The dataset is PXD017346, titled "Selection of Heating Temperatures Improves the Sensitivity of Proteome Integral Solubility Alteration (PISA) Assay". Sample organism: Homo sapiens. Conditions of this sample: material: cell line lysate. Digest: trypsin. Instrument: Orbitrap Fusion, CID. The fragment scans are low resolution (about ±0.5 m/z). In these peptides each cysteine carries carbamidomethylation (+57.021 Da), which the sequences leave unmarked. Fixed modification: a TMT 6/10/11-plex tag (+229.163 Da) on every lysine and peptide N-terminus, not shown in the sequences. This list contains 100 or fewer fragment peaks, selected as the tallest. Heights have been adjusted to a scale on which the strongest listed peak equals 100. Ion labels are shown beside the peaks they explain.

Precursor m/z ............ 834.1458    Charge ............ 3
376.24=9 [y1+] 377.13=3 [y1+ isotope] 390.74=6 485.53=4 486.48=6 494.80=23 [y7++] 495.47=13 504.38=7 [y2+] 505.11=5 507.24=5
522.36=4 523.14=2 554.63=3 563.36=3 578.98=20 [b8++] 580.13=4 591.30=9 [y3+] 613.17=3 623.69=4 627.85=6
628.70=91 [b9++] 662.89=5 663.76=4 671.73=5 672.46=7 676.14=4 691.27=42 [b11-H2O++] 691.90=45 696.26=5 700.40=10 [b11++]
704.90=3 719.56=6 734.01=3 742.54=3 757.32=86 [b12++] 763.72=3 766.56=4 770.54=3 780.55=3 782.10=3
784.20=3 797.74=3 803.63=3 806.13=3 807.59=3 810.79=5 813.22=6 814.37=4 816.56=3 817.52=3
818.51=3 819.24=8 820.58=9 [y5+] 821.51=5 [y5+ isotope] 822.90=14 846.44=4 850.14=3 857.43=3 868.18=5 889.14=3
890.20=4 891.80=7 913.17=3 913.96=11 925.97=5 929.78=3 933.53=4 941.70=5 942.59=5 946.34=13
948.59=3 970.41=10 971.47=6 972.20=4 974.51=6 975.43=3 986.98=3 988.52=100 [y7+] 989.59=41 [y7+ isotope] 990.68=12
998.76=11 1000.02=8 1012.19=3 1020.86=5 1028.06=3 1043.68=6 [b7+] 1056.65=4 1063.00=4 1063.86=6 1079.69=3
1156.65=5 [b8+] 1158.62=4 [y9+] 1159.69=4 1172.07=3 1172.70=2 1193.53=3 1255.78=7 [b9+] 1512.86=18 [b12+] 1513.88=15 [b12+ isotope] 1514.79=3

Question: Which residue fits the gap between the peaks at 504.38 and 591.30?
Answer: A difference of 86.92 is observed; it matches serine (S), residue mass 87.03.

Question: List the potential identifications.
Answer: VQLNLMDLVSGIPATQSQK, confident

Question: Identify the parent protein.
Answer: Laminin subunit beta-3 (LAMB3, Q13751), residues 189 to 207.